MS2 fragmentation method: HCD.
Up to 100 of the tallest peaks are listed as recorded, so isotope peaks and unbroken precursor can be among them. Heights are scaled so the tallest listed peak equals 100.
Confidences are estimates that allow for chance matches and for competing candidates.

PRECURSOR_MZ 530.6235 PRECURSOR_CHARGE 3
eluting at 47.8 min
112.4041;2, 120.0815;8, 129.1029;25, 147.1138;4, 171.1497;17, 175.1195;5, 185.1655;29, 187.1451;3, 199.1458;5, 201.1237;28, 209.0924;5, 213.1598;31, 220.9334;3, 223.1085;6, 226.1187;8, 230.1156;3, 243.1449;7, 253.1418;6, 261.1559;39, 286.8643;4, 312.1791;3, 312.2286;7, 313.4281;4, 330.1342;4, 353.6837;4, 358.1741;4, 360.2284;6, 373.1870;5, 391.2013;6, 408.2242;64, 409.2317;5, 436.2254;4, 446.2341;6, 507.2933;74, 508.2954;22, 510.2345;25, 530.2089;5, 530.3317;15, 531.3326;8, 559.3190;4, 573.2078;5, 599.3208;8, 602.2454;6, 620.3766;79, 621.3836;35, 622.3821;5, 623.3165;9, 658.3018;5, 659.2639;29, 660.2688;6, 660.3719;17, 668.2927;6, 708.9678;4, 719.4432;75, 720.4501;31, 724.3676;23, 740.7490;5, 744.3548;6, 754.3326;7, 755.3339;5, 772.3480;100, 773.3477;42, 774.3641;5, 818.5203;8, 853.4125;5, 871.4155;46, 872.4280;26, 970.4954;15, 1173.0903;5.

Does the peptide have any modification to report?
No, none.

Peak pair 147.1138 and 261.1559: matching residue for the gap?
The peaks are 114.0421 apart, matching asparagine (N) with residue mass 114.0429.

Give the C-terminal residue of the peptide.
K (lysine).

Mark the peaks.
y1 +K = 147.1138; y2 +N = 261.1559; y3 +F = 408.2242; y4 +V = 507.2933; y5 +L = 620.3766; y6 +V = 719.4432; y6^2 = 360.2284; y7 +V = 818.5203; b2 +NK = 243.1449; b3 +D = 358.1741; b5 +ED = 602.2454; b6 +G = 659.2639; b6^2 = 330.1342; b7 +L = 772.3480; b8 +V = 871.4155; b9 +V = 970.4954; y1-H2O = 129.1029; y3-NH3 = 391.2013; b2-NH3 = 226.1187; b7-H2O = 754.3326; b8-H2O = 853.4125; a7 = 744.3548; internal-VV-CO = 171.1497; internal-LV-CO = 185.1655; internal-VV = 199.1458; internal-LV = 213.1598; internal-LVV = 312.2286; imm(F) = 120.0815; y3 13C = 409.2317; y4 13C = 508.2954; y5 13C = 621.3836; y5 13C2 = 622.3821; b6 13C = 660.2688; y6 13C = 720.4501; b7-H2O 13C = 755.3339; b7 13C = 773.3477

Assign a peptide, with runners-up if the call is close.
NKDEDGLVVLVFNK - 99%

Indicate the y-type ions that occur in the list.
y1, y2, y3, y4, y5, y6 and y7.